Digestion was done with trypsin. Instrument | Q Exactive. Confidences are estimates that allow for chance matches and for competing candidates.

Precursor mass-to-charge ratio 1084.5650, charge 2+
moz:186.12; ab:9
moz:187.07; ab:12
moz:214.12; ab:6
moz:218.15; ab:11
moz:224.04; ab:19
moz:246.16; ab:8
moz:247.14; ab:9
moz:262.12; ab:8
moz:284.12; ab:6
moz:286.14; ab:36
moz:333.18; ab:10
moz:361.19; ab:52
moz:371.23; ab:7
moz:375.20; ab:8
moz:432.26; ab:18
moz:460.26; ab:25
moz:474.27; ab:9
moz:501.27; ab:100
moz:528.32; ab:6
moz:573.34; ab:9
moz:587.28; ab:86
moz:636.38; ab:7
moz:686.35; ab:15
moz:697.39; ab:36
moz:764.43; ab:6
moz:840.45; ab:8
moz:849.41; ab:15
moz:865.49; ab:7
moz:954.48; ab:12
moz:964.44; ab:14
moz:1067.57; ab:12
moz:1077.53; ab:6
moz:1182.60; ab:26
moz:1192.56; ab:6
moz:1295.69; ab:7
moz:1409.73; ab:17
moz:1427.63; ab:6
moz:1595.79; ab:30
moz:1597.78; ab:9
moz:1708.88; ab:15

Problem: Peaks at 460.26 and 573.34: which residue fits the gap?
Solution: A gap of 113.08 fits leucine or isoleucine (L/I), residue mass 113.08.

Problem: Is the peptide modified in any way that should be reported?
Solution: Yes, specifically methylation on E13.

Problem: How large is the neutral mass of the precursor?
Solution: Using (m/z − 1.00728) × 2, the mass is 2167.115 Da.

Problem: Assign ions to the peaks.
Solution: 218.15 y2, 333.18 y3, 501.27 y5, 697.39 y7, 840.45 y8, 954.48 y9, 1067.57 y10, 1182.60 y11, 1295.69 y12, 1409.73 y13, 1595.79 y15, 1708.88 y16, 247.14 b2, 361.19 b3, 460.26 b4, 573.34 b5, 432.26 a4, 186.12 internal NV-CO, 187.07 internal GE, 214.12 internal NV, 262.12 internal FN, 284.12 internal PAD, 474.27 internal FNVL

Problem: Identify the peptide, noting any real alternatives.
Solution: VFNVLGENIDLNE[Methyl]PVPADAK
Match confidence: high

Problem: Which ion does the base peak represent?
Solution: The peak at m/z 501.27 belongs to y5, i.e. the last 5 residues (PADAK), charge 1+.

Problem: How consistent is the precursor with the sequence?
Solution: Computed m/z 1084.5653, giving -0.3 ppm error.